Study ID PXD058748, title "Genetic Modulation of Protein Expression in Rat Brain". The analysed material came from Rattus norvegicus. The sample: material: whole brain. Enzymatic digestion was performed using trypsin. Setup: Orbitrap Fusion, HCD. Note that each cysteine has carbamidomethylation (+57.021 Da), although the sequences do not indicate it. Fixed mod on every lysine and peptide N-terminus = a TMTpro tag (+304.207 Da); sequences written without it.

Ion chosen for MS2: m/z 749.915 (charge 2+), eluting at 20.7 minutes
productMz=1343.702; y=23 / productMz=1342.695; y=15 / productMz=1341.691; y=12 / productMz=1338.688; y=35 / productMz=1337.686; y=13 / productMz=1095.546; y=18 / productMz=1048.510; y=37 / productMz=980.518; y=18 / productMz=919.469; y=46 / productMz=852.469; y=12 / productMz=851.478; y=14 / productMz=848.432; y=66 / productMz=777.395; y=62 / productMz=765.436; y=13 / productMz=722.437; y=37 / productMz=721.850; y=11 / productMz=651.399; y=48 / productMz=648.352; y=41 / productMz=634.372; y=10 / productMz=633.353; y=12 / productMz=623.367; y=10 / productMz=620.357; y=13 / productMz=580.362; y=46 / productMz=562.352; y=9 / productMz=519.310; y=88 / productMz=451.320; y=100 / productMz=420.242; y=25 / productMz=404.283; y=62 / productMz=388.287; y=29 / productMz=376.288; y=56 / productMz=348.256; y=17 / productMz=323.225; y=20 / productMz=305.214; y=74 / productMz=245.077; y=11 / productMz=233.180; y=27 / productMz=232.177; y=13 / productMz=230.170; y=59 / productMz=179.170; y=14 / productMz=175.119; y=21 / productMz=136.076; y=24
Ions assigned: 451.32 is y1; 580.36 is y2; 651.40 is y3; 722.44 is y4; 851.48 is y5; 980.52 is y6; 1095.55 is y7; 404.28 is b1; 519.31 is b2; 648.35 is b3; 777.40 is b4; 848.43 is b5; 919.47 is b6; 1048.51 is b7; 562.35 is y2-H2O; 634.37 is y3-NH3; 376.29 is a1; 620.36 is a3; 245.08 is int. DE; 305.21 is whole tag
Assignment: VDEEAAEK
Reliability: very strong, 99%
Alternatives: none found
Molecular formula: C52[13C]14H109N11[15N]4O23 | Calculated mass: 1497.8172 Da | Bonds covered: 7 of 7 | Source protein: Tyrosine-protein kinase BAZ1B (Baz1b, A6J0E2) | Position in protein: 143-150 | Organism: Rattus norvegicus | Neutral mass: 1497.815 Da | Order taken from the database: none